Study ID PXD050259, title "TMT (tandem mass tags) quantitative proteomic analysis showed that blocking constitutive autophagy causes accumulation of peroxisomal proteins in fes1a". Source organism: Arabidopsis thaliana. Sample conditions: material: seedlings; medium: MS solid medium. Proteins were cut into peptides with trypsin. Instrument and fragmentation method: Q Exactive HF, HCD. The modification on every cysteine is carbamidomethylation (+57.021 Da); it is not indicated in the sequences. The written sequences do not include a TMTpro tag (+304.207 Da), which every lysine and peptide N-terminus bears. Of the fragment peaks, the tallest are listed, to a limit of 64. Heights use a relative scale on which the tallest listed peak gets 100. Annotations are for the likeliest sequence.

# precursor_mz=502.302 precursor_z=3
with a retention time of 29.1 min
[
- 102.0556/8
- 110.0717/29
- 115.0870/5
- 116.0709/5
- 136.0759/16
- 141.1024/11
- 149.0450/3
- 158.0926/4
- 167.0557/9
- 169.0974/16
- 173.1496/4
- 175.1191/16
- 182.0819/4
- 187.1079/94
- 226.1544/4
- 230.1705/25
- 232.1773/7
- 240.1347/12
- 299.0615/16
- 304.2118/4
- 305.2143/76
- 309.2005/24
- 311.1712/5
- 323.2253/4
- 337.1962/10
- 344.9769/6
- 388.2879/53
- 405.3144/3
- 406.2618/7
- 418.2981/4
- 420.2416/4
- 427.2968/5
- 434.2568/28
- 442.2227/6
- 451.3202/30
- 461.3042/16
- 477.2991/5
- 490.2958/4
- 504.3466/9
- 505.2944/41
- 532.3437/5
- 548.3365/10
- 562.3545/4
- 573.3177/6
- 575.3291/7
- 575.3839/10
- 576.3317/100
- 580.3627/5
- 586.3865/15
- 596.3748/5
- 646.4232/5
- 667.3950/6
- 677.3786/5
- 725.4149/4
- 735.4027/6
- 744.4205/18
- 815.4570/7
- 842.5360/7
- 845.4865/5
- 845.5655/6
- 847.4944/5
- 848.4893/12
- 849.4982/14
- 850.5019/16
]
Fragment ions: y2 187.1079, b1 434.2568, b2 505.2944, b3 576.3317, b5 744.4205, b6 815.4570, y2-18 169.0974, a1 406.2618, a2 477.2991, a3 548.3365, internal-AAP 240.1347, internal-AAPA 311.1712, internal-AAK 575.3839, internal-AAAK 646.4232, imm E 102.0556, cleaved tag 305.2143
Ranked matches:
#1 EAAPAAAKPA | 0.98
Modifications: only the fixed ones; Chemical formula: C55[13C]14H115N13[15N]4O19; Explained intensity: 48%; Backbone bonds with an ion: 6 of 9; Precursor neutral mass: 1503.884 Da; Order not shown by the fragments: P4-A5, A7-K8, P9-A10